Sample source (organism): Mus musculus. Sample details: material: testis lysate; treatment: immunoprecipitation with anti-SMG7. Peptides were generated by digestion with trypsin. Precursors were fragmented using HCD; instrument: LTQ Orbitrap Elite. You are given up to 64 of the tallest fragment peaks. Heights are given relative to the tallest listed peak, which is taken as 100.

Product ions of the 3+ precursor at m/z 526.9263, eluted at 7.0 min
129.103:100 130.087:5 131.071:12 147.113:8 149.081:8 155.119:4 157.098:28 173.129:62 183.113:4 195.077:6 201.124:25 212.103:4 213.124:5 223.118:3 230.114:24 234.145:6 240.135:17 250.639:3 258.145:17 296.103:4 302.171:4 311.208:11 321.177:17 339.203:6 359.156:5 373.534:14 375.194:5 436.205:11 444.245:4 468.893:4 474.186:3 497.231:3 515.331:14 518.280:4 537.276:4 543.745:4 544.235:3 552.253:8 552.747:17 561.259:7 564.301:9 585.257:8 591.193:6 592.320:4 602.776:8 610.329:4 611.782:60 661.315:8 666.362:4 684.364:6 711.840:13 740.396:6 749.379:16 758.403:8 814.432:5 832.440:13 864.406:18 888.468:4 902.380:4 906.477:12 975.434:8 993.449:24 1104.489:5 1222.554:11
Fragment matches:
  147.11 y1 +K
  234.15 y2 +S
  321.18 y3 +S
  436.21 y4 +D
  564.30 y5 +K
  749.38 y7 +GQ
  375.19 y7++
  864.41 y8 +D
  993.45 y9 +E
  497.23 y9++
  561.26 y10++ +Q
  1222.55 y11 +T
  611.78 y11++
  661.32 y12++ +V
  711.84 y13++ +T
  157.10 b2 +GV
  258.15 b3 +T
  130.09 y1-NH3
  975.43 y9-H2O
  1104.49 y10-NH3
  552.25 y10-H2O++
  552.75 y10-NH3++
  602.78 y11-H2O++
  240.14 b3-H2O
  339.20 b4-H2O
  129.10 a2
  173.13 internal VT-CO
  183.11 internal VT-H2O
  201.12 internal VT
  212.10 internal TQ-H2O
  230.11 internal TQ
  302.17 internal TVT
  359.16 internal TQE
  474.19 internal TQED
Ranking:
- GVTVTQEDGQKDSSK (confidence 99%)
Modified residues: none; Calculated monoisotopic mass: 1577.7533 Da; Precursor mass error: +2.4 ppm; Cleavages seen: 12 of 14; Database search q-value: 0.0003; Protein: Isoform 3 of Nonsense-mediated mRNA decay factor SMG7 (Smg7, Q5RJH6-3); Location: 573-587; Taxon: Mus musculus; Order not fixed by the main ion series: G1-V2, G9-Q10